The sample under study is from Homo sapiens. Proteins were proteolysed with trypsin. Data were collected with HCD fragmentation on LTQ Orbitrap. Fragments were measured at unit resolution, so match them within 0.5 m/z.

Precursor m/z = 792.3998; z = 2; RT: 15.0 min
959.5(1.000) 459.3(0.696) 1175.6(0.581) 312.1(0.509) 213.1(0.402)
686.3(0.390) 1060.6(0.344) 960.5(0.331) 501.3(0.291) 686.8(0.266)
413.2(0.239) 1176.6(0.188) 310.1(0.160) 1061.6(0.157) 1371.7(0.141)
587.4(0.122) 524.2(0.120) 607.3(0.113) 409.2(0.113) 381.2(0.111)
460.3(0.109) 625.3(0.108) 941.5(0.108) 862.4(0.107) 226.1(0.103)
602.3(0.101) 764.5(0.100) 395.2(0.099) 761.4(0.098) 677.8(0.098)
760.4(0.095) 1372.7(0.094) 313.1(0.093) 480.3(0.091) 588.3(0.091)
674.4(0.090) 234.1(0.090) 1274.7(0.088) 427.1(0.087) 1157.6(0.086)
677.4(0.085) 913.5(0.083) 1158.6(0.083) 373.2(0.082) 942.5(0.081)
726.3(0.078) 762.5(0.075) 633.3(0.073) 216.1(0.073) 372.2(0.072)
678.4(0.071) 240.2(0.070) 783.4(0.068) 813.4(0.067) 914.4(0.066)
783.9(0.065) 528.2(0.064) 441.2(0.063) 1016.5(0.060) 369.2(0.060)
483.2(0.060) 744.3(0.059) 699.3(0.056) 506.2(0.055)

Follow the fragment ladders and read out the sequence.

Charge 2+ and m/z 792.3998 put the neutral mass of the precursor at 1582.785 Da.

y series from the C-terminal end, starting value H2O + H+ (19.018):
y2 234.1: +215.1 = a gap that may be K/Q + S, or N + T (this step gives no order)
y4 459.3: +225.2 = a gap that may be K/Q + P (this step gives no order)
y5 587.4: +128.1 = K/Q
y6 674.4: +87.0 = S
y7 761.4: +87.0 = S
y8 862.4: +101.0 = T
y9 959.5: +97.1 = P
y10 1060.6: +101.1 = T
y11 1175.6: +115.0 = D
y12 1274.7: +99.1 = V
y13 1371.7: +97.0 = P
Last y -> MH+ (whole peptide): 212.1 = a gap that may be D + P, or L/I + V (this step gives no order)

b series read N-terminus first; origin at a proton (1.007):
b2 213.1: +212.1 = a gap that may be D + P, or L/I + V (this step gives no order)
b3 310.1: +97.0 = P
b4 409.2: +99.1 = V
b5 524.2: +115.0 = D
b6 625.3: +101.1 = T

Reading, N- to C-terminus: [212.1]PVDTPTSS(K/Q)[225.2][215.1] (unresolved stretches are given as masses).

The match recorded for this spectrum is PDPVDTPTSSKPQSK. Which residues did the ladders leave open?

212.1 = PD (calculated 212.080)
225.2 = PQ (calculated 225.111)
215.1 = SK (calculated 215.127)
Its calculated mass is 1582.784 Da, and the precursor gives 1582.785.

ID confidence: confident
Assignments:
234.1,y2
459.3,y4
587.4,y5
674.4,y6
761.4,y7
862.4,y8
959.5,y9
480.3,y9^2+
1060.6,y10
1175.6,y11
1274.7,y12
1371.7,y13
686.3,y13^2+
213.1,b2
310.1,b3
409.2,b4
524.2,b5
625.3,b6
216.1,y2-H2O
441.2,y4-H2O
372.2,y7-H2O^2+
941.5,y9-H2O
1157.6,y11-H2O
677.4,y13-H2O^2+
506.2,b5-H2O
607.3,b6-H2O
381.2,a4 or y7^2+
783.4,parent-H2O^2+
460.3,y4 isotope
960.5,y9 isotope
1061.6,y10 isotope
1176.6,y11 isotope
1372.7,y13 isotope